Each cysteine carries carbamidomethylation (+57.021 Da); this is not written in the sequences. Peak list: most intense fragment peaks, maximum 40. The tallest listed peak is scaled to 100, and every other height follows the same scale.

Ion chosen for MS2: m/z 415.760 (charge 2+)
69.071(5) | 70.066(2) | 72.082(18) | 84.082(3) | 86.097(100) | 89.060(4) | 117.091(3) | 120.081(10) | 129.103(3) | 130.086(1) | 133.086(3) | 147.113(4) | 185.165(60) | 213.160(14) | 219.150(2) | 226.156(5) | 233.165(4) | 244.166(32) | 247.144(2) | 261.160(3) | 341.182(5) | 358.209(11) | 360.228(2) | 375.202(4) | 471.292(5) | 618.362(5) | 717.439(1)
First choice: IVFLNPK
How sure: very high, 99%
Mods: none
Molecular formula: C41H67N9O9
Cleavages seen: 5 of 6
Species: Helicobacter pylori
Residues whose order the peaks leave open: I1-V2
Peak identities: 70.066 (imm. P) | 72.082 (imm. V) | 84.082 (imm. K-NH3) | 86.097 (imm. L/I) | 120.081 (imm. F) | 129.103 (y1-H2O) | 130.086 (y1-NH3) | 147.113 (y1) | 185.165 (a2) | 213.160 (b2) | 219.150 (internal VF-CO) | 226.156 (y2-H2O) | 233.165 (internal FL-CO) | 244.166 (y2) | 247.144 (internal VF) | 261.160 (internal FL) | 341.182 (y3-NH3) | 358.209 (y3) | 360.228 (b3) | 375.202 (internal FLN) | 471.292 (y4) | 618.362 (y5)

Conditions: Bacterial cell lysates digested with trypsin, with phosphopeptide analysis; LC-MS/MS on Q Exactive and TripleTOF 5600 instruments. Recorded for this sample: organism: Helicobacter pylori. Digestion enzyme: trypsin.